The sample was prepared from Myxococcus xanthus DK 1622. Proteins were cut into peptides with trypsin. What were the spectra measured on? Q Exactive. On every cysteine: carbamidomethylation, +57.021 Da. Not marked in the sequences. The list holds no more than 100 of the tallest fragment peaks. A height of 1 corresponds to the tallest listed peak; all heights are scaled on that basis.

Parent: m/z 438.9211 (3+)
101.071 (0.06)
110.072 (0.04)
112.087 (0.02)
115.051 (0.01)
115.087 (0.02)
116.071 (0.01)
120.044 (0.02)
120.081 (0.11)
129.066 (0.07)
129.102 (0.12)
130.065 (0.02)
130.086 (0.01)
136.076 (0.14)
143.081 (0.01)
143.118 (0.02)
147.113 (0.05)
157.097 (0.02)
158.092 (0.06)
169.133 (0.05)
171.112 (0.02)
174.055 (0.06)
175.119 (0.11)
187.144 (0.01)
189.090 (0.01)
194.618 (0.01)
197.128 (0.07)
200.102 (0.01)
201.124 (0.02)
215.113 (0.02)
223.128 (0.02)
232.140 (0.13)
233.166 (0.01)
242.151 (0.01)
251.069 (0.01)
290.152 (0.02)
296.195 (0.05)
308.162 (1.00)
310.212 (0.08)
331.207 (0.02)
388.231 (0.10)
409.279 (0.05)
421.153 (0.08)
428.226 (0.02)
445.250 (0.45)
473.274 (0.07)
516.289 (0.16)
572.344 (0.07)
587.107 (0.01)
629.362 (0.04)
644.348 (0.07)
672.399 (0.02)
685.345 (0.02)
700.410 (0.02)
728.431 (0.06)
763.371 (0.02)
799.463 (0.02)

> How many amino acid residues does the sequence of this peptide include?
A total of 14 residues.

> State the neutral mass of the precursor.
Applying (m/z − 1.00728) × 3 yields 1313.741 Da.

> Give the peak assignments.
int(GA-CO): 101.071
imm(R-NH3): 112.087
int(GG): 115.051
int(AA-CO): 115.087
int(GA): 129.066
int(VG-CO): 129.102
imm(Y): 136.076
int(AA): 143.081
int(VG): 157.097
y1-NH3: 158.092
a2: 169.133
y1: 175.119
y4 2+: 194.618
b2: 197.128
int(GAA): 200.102
y2-NH3: 215.113
y5 2+: 223.128
y2: 232.140
b3: 296.195
int(PVL): 310.212
y3: 331.207
y4: 388.231
b4: 409.279
y5-NH3: 428.226
y5: 445.250
int(PVLY): 473.274
y6: 516.289
b5: 572.344
int(PVLYVG): 629.362
y8: 644.348
b7: 728.431
b8: 799.463

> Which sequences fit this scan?
VPVLYVGAAGGVGR
Estimated probability: 99%
Other contenders: -

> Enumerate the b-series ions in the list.
b2, b3, b4, b5, b7 and b8.

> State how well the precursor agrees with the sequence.
theoretical_mz=438.9225; error=-3.1 ppm.

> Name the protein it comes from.
Lipoprotein (MXAN_2903, Q1D8A9), residues 475 to 488.

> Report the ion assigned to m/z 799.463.
m/z 799.463 is assigned as b8, that is, the first 8 residues (VPVLYVGA), charge 1+.